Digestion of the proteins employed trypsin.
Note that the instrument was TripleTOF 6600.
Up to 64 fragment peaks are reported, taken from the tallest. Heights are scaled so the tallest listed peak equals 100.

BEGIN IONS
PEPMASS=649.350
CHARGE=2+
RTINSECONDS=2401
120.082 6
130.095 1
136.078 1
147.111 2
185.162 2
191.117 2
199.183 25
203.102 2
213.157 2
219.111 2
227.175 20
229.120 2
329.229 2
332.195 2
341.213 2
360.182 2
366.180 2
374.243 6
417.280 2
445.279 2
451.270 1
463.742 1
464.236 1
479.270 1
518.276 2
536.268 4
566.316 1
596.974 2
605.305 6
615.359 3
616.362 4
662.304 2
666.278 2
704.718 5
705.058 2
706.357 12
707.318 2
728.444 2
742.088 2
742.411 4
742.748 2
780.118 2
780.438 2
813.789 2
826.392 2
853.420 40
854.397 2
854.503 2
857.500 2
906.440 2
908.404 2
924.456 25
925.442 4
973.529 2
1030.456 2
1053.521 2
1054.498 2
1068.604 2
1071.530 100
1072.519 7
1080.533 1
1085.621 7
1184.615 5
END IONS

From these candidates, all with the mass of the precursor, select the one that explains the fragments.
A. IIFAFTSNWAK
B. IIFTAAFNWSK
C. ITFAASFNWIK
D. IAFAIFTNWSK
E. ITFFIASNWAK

Answer: A

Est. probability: 99%
Marked peaks:
m/z 147.111: y(1)
m/z 518.276: y(4)
m/z 605.305: y(5)
m/z 706.357: y(6)
m/z 853.420: y(7)
m/z 924.456: y(8)
m/z 1071.530: y(9)
m/z 536.268: y(9) 2+
m/z 1184.615: y(10)
m/z 227.175: b(2)
m/z 374.243: b(3)
m/z 445.279: b(4)
m/z 780.438: b(7)
m/z 1080.533: b(9)
m/z 906.440: y(8)-H2O
m/z 1053.521: y(9)-H2O
m/z 1054.498: y(9)-NH3
m/z 199.183: a(2)
m/z 191.117: FA-CO internal
m/z 219.111: FA internal
m/z 332.195: IFA internal
m/z 366.180: FAF internal
m/z 120.082: immonium F